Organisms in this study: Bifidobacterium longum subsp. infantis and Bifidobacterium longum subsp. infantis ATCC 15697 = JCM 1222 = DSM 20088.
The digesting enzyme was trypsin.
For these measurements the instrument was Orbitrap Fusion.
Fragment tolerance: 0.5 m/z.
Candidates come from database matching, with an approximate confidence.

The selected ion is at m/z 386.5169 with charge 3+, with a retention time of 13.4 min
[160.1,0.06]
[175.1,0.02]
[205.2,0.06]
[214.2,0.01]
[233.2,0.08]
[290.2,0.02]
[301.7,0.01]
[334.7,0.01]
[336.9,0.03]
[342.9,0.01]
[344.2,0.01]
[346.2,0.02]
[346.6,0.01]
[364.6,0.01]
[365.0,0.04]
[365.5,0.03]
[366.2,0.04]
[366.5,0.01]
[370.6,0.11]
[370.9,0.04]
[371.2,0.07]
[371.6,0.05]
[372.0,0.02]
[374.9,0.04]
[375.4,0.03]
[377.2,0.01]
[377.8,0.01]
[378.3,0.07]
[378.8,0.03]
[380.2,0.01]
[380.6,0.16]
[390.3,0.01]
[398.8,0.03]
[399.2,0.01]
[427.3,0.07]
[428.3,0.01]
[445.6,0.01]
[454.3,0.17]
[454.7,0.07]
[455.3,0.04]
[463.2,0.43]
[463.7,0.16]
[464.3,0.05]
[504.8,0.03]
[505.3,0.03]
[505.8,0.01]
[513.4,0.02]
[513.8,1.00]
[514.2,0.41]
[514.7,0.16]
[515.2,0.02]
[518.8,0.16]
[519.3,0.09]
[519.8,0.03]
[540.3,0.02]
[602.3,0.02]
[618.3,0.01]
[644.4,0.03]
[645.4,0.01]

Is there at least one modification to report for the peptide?
Nope.

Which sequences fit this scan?
MTEQQIHDR (0.99)

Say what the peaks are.
y3 +HDR 427.3
y6²⁺ +QQI 398.8
y7²⁺ +E 463.2
y8²⁺ +T 513.8
b2 +MT 233.2
y7-H2O²⁺ 454.3
parent-H2O³⁺ 380.6
y3+i 428.3

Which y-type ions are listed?
y3, y6, y7 and y8.

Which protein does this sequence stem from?
Oligopeptide/dipeptide ABC transporter, ATPase subunit (Blon_2420, B7GP79, Bifidobacterium longum), residues 148 to 156.